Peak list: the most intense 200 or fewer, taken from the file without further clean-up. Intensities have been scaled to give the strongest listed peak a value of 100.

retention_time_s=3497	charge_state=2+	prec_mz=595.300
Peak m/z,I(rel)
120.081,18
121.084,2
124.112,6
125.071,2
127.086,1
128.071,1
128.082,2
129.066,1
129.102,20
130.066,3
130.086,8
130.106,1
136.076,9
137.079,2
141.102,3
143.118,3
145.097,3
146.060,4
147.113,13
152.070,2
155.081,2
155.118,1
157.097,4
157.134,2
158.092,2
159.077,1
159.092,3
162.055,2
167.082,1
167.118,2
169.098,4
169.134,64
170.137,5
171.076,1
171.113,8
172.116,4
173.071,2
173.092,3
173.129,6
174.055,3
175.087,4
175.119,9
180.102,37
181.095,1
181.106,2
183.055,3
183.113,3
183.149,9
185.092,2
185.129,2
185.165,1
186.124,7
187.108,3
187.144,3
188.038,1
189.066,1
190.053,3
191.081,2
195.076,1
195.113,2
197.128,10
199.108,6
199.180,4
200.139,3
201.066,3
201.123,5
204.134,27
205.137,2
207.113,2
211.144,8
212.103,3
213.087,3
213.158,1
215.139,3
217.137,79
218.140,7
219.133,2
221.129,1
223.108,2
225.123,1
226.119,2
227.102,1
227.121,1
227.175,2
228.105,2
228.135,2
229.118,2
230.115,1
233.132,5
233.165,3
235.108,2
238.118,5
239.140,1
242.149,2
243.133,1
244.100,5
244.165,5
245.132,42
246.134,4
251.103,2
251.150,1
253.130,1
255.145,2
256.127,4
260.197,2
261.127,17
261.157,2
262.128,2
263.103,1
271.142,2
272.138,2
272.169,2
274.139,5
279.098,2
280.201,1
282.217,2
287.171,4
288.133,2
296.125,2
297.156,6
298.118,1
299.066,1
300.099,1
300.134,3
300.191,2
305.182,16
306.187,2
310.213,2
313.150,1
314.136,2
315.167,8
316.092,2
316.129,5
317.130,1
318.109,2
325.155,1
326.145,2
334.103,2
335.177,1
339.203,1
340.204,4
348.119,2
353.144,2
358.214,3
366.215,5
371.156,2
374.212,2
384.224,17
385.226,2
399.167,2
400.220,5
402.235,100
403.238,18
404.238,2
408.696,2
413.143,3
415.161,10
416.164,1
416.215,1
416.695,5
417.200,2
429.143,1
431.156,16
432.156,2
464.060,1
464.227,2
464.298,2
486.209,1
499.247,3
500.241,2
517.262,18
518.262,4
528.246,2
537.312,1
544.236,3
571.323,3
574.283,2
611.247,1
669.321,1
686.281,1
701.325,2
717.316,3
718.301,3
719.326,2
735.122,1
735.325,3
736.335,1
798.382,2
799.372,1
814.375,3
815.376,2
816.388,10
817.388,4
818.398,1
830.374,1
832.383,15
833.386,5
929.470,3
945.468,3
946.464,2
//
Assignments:
147.113,y1
204.134,y2
305.182,y3
402.235,y4
517.262,y5
735.325,y6
832.383,y7
416.695,y7²⁺
945.468,y8
245.132,b2
358.214,b3
129.102,y1-H2O
130.086,y1-NH3
186.124,y2-H2O
187.108,y2-NH3
287.171,y3-H2O
384.224,y4-H2O
499.247,y5-H2O
717.316,y6-H2O
718.301,y6-NH3
814.375,y7-H2O
464.227,y8-H2O²⁺
340.204,b3-H2O
217.137,a2
159.077,TG internal
171.113,PT-CO internal
183.149,LP-CO internal
185.092,DP-CO internal
199.108,PT internal
211.144,LP internal
213.087,DP internal
238.118,PTG-H2O internal
256.127,PTG internal
288.133,PW(diox)-CO internal
296.125,DPT-H2O internal
314.136,DPT internal
316.129,PW(diox) internal
334.103,W(diox)D internal
371.156,DPTG internal
431.156,PW(diox)D internal
686.281,PW(diox)DPTG internal
159.092,immonium W
130.106,y1-H2O isotope
205.137,y2 isotope
218.140,a2 isotope
246.134,b2 isotope
306.187,y3 isotope
317.130,PW(diox) internal isotope
385.226,y4-H2O isotope
403.238,y4 isotope
404.238,y4 2nd isotope
417.200,y7²⁺ isotope
432.156,PW(diox)D internal isotope
518.262,y5 isotope
736.335,y6 isotope
815.376,y7-H2O isotope
833.386,y7 isotope
946.464,y8 isotope
Best match: IMLPW(diox)DPTGK (0.90)
Chemical formula: C54H84N12O16S; Monoisotopic mass: 1188.5849 Da; Share of listed intensity explained: 53%; Cleavages seen: 8 of 9; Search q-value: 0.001; Observed mass: 1188.585 Da; Stretches of unproven order: I1-M2

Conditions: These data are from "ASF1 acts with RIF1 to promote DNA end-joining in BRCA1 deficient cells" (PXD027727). Sampled organism(s): Homo sapiens. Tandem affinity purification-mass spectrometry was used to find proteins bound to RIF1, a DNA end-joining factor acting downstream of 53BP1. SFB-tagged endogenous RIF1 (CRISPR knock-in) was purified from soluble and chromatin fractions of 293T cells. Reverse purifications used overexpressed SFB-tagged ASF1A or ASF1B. Experimental condition: strain: HEK293T; material: cells; genotype: overexpression of SFB-tagged ASF1B; treatment: bait: SFB-ASF1B; extract: tandem affinity purification. Digestion protease: trypsin. The instrument was Q Exactive HF, and the fragmentation method was HCD.